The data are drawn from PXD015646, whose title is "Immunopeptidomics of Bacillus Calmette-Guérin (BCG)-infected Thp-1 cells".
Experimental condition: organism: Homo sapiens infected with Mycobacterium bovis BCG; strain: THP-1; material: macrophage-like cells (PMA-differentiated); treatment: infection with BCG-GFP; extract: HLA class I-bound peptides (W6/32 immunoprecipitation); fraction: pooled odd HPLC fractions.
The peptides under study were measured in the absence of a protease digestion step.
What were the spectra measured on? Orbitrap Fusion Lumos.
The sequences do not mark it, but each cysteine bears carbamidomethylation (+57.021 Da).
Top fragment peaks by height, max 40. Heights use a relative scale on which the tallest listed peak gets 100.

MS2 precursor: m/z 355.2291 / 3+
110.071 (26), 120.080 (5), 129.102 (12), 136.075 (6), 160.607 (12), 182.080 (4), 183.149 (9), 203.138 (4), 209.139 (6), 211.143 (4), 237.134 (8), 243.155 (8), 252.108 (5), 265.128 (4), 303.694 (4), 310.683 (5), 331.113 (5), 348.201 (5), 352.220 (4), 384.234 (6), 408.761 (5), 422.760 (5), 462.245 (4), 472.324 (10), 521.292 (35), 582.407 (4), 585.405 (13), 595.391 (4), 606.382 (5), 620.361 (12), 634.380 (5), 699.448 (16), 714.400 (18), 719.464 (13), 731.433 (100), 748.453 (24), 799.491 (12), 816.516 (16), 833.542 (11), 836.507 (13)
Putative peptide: KVHNLRILA (0.99)
Formula: C48H86N16O11; Calculated mass: 1062.6662 Da; Explained intensity: 61%; Bonds covered: 6 of 8; Source protein: Diacylglycerol kinase zeta (DGKZ, Q13574); Position in protein: 342-350; Precursor neutral mass: 1062.665 Da; Residues whose order the peaks leave open: K1-V2, L8-A9
Ions assigned: 731.43 b6-NH3, 521.29 internal-HNLR, 110.07 H immonium, 748.45 b6, 699.45 y6, 585.41 y5, 836.51 y7, 472.32 y4, 237.13 internal-VH, 209.14 internal-VH-CO, 384.23 internal-NLR, 422.76 b7-NH3++, 348.20 b3-NH3, 252.11 internal-HN, 203.14 y2, 211.14 b2-NH3, 462.25 b4-NH3